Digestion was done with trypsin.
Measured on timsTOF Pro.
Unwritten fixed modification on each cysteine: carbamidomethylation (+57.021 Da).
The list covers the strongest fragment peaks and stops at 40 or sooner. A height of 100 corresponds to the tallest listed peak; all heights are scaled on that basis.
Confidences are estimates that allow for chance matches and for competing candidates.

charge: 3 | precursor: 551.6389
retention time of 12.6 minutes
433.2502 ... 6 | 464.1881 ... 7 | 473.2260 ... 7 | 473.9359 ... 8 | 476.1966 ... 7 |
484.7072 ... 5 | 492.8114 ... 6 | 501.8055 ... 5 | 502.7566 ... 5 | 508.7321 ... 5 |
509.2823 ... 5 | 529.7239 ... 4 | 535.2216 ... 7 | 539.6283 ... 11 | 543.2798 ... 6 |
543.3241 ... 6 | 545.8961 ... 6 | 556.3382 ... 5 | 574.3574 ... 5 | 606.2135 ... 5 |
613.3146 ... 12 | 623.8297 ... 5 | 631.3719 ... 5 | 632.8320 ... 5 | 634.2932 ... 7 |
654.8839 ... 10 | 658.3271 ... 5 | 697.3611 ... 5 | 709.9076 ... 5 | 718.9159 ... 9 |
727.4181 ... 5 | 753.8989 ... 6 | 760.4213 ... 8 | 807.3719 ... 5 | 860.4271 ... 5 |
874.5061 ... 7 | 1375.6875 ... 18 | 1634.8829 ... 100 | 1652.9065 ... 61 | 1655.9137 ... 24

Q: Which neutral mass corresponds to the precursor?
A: 1651.895 Da, obtained as 3 × (m/z − 1.00728).

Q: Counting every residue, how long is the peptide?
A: The peptide is 16 residues long.

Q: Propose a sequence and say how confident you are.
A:
* ESGAHAVKLEGGKEIK (confidence 0.99)

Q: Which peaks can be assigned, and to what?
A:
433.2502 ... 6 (?) | 464.1881 ... 7 (b5-H2O) | 473.2260 ... 7 (?) | 473.9359 ... 8 (?) | 476.1966 ... 7 (?) |
484.7072 ... 5 (?) | 492.8114 ... 6 (?) | 501.8055 ... 5 (?) | 502.7566 ... 5 (b10-H2O^2) | 508.7321 ... 5 (?) |
509.2823 ... 5 (?) | 529.7239 ... 4 (?) | 535.2216 ... 7 (b6-H2O) | 539.6283 ... 11 (?) | 543.2798 ... 6 (?) |
543.3241 ... 6 (?) | 545.8961 ... 6 (?) | 556.3382 ... 5 (y5-H2O) | 574.3574 ... 5 (y5) | 606.2135 ... 5 (?) |
613.3146 ... 12 (?) | 623.8297 ... 5 (b13-H2O^2) | 631.3719 ... 5 (y6) | 632.8320 ... 5 (b13^2) | 634.2932 ... 7 (b7-H2O) |
654.8839 ... 10 (y12^2) | 658.3271 ... 5 (?) | 697.3611 ... 5 (b14^2) | 709.9076 ... 5 (y14-H2O^2) | 718.9159 ... 9 (y14^2) |
727.4181 ... 5 (?) | 753.8989 ... 6 (b15^2) | 760.4213 ... 8 (y7) | 807.3719 ... 5 (?) | 860.4271 ... 5 (?) |
874.5061 ... 7 (?) | 1375.6875 ... 18 (b14-H2O) | 1634.8829 ... 100 (?) | 1652.9065 ... 61 (p) | 1655.9137 ... 24 (?)

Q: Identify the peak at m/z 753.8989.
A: The signal at m/z 753.8989 corresponds to b15^2, namely the first 15 residues (ESGAHAVKLEGGKEI), charge 2+.

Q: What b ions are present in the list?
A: b13, b14 and b15.